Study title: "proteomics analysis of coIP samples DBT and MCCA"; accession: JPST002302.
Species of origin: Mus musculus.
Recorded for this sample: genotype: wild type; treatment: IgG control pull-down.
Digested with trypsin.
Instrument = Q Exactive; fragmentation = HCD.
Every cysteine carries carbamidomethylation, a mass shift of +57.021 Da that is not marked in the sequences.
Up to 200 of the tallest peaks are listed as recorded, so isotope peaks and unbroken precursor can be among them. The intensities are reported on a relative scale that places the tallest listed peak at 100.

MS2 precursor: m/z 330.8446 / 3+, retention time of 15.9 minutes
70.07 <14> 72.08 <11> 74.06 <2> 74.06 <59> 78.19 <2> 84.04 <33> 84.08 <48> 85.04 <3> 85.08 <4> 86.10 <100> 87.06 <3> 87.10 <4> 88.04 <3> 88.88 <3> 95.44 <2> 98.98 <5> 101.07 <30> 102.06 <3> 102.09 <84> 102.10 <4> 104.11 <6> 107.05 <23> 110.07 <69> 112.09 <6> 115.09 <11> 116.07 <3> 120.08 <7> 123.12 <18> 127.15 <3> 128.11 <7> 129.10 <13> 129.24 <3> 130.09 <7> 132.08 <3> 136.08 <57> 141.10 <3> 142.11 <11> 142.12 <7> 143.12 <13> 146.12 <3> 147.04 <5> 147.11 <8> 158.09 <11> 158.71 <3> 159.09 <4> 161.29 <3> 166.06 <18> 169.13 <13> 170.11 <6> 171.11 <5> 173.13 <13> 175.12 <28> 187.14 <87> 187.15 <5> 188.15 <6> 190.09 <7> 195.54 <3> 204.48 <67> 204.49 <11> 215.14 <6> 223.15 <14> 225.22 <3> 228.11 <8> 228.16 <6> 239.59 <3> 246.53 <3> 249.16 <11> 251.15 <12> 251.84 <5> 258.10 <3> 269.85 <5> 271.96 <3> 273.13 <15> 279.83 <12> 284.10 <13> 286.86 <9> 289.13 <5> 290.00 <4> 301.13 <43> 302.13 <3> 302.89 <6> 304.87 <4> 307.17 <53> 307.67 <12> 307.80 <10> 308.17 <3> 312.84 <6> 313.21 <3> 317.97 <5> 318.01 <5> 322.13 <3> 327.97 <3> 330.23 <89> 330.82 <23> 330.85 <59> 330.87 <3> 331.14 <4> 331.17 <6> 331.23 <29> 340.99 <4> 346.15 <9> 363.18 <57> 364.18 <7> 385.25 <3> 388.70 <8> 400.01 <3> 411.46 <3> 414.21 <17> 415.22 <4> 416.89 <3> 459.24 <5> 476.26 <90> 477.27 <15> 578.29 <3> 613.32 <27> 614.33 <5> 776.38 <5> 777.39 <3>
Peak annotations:
* 175.12 = y1
* 363.18 = y3
* 476.26 = y4
* 613.32 = y5
* 307.17 = y5++
* 776.38 = y6
* 388.70 = y6++
* 215.14 = b2
* 158.09 = y1-NH3
* 289.13 = y2-NH3
* 346.15 = y3-NH3
* 459.24 = y4-NH3
* 74.06 = a1
* 187.14 = a2
* 143.12 = internal LG-CO
* 171.11 = internal LG
* 223.15 = internal HL-CO
* 251.15 = internal HL
* 273.13 = internal YH-CO
* 301.13 = internal YH
* 308.17 = internal HLG
* 414.21 = internal LYH
* 86.10 = immonium L/I
* 110.07 = immonium H
* 112.09 = immonium R-NH3
* 136.08 = immonium Y
* 87.10 = immonium L/I 13C
* 188.15 = a2 13C
* 302.13 = internal YH 13C
* 307.67 = y5++ 13C
* 364.18 = y3 13C
* 415.22 = internal LYH 13C
* 477.27 = y4 13C
* 614.33 = y5 13C
* 777.39 = y6 13C
Interpretation: TLYHLGMR, very strong, 99%
Modifications: none | Elemental formula: C44H71N13O11S | Calculated mass: 989.5117 Da | Mass error: +0.3 ppm | Protein's organism: Mus musculus | Measured neutral mass: 989.512 Da | Residues whose order the peaks leave open: T1-L2, G6-M7